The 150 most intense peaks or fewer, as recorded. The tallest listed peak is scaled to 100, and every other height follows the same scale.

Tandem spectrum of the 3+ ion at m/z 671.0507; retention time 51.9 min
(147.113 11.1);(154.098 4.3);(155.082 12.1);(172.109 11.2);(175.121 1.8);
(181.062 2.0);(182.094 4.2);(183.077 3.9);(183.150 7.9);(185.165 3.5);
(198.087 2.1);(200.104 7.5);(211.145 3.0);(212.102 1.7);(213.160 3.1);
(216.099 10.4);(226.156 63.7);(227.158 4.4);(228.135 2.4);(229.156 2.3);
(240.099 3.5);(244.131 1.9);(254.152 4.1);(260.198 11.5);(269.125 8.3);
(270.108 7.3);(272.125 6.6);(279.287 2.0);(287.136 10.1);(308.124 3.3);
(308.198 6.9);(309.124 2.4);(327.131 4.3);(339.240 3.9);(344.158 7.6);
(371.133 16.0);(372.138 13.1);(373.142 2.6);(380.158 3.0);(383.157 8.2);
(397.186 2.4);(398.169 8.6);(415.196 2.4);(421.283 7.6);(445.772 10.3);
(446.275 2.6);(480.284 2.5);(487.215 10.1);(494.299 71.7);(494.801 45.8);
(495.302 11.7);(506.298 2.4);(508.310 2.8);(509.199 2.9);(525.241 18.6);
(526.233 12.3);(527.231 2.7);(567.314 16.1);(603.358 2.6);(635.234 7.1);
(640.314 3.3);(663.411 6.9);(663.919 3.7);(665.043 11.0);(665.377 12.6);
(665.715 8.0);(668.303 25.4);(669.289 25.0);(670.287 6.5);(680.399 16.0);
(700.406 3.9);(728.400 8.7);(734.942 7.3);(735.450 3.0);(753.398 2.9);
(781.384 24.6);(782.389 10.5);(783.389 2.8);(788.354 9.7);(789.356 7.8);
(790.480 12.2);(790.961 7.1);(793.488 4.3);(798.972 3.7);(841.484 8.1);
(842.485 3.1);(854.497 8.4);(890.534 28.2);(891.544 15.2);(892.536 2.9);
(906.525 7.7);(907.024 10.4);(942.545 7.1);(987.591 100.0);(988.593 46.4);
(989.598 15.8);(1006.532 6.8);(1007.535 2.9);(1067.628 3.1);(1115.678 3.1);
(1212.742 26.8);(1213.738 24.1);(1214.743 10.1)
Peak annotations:
147.113  y1+ +K
260.198  y2+ +L
480.284  y4+ +GY
567.314  y5+ +S
680.399  y6+ +L
793.488  y7+ +I
890.534  y8+ +P
445.772  y8++
987.591  y9+ +P
494.299  y9++
1115.678  y10+ +K
1212.742  y11+ +P
663.411  y12++ +L
734.942  y13++ +E(me)
798.972  y14++ +Q
906.525  y16++ +SQ
200.104  b2+ +QA
287.136  b3+ +S
415.196  b4+ +Q
854.497  y15-NH3++
182.094  b2-H2O+
183.077  b2-NH3+
269.125  b3-H2O+
270.108  b3-NH3+
397.186  b4-H2O+
398.169  b4-NH3+
525.241  b5-H2O+
526.233  b5-NH3+
668.303  b6-H2O+
669.289  b6-NH3+
781.384  b7-H2O+
1006.532  b9-H2O+
172.109  a2+
665.043  prec-H2O+++
183.150  internal-LP-CO
198.087  internal-SQ-H2O
211.145  internal-LP
216.099  internal-SQ
226.156  internal-PK
244.131  internal-QE(me)-CO
272.125  internal-QE(me)
308.124  internal-SGY
308.198  internal-PPI
339.240  internal-LPK
344.158  internal-SQQ
421.283  internal-PPIL
487.215  internal-SQQE(me)
508.310  internal-PPILS
227.158  internal-PK M+1
446.275  y8++ M+1
494.801  y9++ M+1
495.302  y9++ M+2
527.231  b5-NH3+ M+1
663.919  y12++ M+1
665.377  prec-H2O+++ M+1
665.715  prec-H2O+++ M+2
670.287  b6-NH3+ M+1
735.450  y13++ M+1
782.389  b7-H2O+ M+1
783.389  b7-H2O+ M+2
891.544  y8+ M+1
907.024  y16++ M+1
988.593  y9+ M+1
989.598  y9+ M+2
1007.535  b9-H2O+ M+1
1213.738  y11+ M+1
1214.743  y11+ M+2
Possible identities: {"QASQQE(me)LPKPPILSGYLK": "90%"}
Modified residues: methylation on E6
Formula: C92H151N23O27
Matched intensity: 83%
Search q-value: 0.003
Protein match: PH domain-containing protein DDB_G0275795 (DDB_G0275795, Q1ZXL0)
Location: 115-132

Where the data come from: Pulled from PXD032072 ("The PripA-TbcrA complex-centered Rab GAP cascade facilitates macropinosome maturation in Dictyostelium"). Source organism: Dictyostelium discoideum. The proteins had been digested by trypsin. Spectra from Q Exactive, fragmentation method HCD.